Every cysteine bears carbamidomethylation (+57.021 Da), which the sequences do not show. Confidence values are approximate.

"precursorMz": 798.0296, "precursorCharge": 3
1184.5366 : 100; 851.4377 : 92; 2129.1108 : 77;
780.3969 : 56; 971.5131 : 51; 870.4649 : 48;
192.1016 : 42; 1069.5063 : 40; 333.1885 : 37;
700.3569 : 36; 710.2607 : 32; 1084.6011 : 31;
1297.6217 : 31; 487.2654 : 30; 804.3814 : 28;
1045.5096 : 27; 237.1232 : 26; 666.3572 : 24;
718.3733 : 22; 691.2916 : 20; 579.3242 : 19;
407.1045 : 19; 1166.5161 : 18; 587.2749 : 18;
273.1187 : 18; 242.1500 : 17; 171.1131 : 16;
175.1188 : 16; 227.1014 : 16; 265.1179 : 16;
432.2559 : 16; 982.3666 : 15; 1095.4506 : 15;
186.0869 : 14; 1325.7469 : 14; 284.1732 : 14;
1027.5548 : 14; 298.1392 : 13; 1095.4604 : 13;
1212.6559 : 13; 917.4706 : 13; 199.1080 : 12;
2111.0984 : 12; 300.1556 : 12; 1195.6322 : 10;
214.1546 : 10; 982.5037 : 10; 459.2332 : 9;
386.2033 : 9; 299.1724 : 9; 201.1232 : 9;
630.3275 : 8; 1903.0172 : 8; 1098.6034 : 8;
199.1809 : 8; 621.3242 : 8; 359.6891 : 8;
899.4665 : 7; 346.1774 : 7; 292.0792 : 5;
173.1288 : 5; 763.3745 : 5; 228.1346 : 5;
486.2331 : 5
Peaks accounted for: {"175.1188": "y1 +R", "333.1885": "y3 +GT", "432.2559": "y4 +V", "579.3242": "y5 +F", "666.3572": "y6 +S", "780.3969": "y7 +N", "851.4377": "y8 +A", "1069.5063": "y10 +SM", "1184.5366": "y11 +D", "1297.6217": "y12 +I", "292.0792": "b2 +MC", "407.1045": "b3 +D", "710.2607": "b6 +FGV", "982.3666": "b9 +SGQ", "1095.4604": "b10 +L", "763.3745": "y7-NH3", "1166.5161": "y11-H2O", "273.1187": "int SGQ", "299.1724": "int GQL", "386.2033": "int SGQL"}
Best match: MCDFGVSGQLIDSMANSFVGTR
Assignment confidence: 99%
Mods: only the fixed ones; Elemental formula: C100H158N28O34S3; Error: +0.5 ppm; Protein: mitogen-activated protein kinase kinase (NEMVEDRAFT_v1g91949, A7RSF4); Residues: 177-198; Protein's organism: Nematostella vectensis; Precursor neutral mass: 2391.067 Da; Order not shown by the fragments: M1-C2, F4-V6, S7-Q9, S13-M14, G20-T21

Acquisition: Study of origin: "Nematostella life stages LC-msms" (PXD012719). Organism: Nematostella vectensis. Eggs dejellied with cysteine; lysis in 8 M urea/ammonium bicarbonate, DTT/iodoacetamide, trypsin digestion, C18 StageTip desalting; nanoUHPLC 180-min gradient on 50 cm PepMap C18, Q Exactive Plus, data-dependent top-15 HCD. Protein digestion was performed with trypsin. Fragment m/z values are singly charged equivalents where a charge could be assigned, and as recorded otherwise.